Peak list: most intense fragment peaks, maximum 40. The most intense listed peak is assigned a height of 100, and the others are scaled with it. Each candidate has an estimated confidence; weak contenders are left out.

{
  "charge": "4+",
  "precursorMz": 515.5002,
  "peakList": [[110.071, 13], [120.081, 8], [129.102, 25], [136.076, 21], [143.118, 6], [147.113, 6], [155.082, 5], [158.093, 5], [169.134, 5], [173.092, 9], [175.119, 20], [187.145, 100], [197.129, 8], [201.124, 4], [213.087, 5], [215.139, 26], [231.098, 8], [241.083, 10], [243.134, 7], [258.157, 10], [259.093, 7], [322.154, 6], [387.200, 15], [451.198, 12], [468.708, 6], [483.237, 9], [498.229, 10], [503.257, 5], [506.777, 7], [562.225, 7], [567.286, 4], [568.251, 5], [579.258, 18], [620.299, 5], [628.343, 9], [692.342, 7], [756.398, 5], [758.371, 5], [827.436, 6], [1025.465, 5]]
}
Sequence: TLEEEAKTHEAQIQEM(ox)R (prob. 90%)
Mods: oxidation on M16
Elemental formula: C84H139N25O33S
Calculated mass: 2057.9688 Da
Explained intensity: 67%
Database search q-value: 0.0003
Protein: Myosin-9 (MYH9, P35579)
Protein positions: 1175-1191
Species: Homo sapiens
Observed mass: 2057.972 Da
Stretches of unproven order: T1-L2, E3-A11
Matched peaks: 175.119 is y1+, 322.154 is y2+, 451.198 is y3+, 579.258 is y4+, 692.342 is y5+, 215.139 is b2+, 620.299 is b11++, 158.093 is y1-NH3+, 258.157 is y2-CH4SO+, 387.200 is y3-CH4SO+, 562.225 is y4-NH3+, 628.343 is y5-CH4SO+, 756.398 is y6-CH4SO+, 827.436 is y7-CH4SO+, 197.129 is b2-H2O+, 187.145 is a2+, 231.098 is int EE-CO, 241.083 is int EE-H2O, 243.134 is int LE, 259.093 is int EE, 110.071 is imm(H)

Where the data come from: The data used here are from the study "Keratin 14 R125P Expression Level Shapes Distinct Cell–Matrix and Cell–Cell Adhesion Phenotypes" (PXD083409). Sample species: Homo sapiens. Sample details: material: integrin adhesion complexes from keratinocytes; time: 72 h culture; extract: DTBP-crosslinked integrin adhesion complex isolation, in-gel trypsin digestion. Protease for the digest: trypsin. Spectra from Q Exactive HF.